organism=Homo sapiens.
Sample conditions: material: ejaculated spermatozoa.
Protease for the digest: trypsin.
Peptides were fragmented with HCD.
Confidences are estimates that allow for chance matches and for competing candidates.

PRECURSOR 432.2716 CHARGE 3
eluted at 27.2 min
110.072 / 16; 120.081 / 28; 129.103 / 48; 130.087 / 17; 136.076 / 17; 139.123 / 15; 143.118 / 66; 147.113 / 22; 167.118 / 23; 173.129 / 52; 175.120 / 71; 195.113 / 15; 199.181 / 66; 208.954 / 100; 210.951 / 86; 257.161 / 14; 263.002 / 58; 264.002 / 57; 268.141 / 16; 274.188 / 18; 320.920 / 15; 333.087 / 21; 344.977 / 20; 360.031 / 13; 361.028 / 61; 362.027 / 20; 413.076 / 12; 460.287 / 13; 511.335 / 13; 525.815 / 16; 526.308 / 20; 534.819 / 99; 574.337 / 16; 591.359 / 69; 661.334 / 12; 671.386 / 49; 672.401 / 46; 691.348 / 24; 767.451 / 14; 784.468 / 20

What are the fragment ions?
{"175.120": "y1", "274.188": "y2", "460.287": "y4", "574.337": "y5", "671.386": "y6", "784.468": "y7", "534.819": "y9²⁺", "591.359": "y10²⁺", "511.335": "b4", "257.161": "y2-NH3", "767.451": "y7-NH3", "525.815": "y9-H2O²⁺", "526.308": "y9-NH3²⁺", "199.181": "a2"}

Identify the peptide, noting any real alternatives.
LLQRLPNSVVR - high

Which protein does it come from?
Proteasome activator complex subunit 4 (PSME4, Q14997), residues 356 to 366.

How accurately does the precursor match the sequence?
From the calculated m/z, 432.2700, an error of +3.8 ppm follows.

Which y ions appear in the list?
y1, y2, y4, y5, y6, y7, y9 and y10.

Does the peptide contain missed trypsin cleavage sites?
The enzyme failed to cut after R4, giving a count of 1.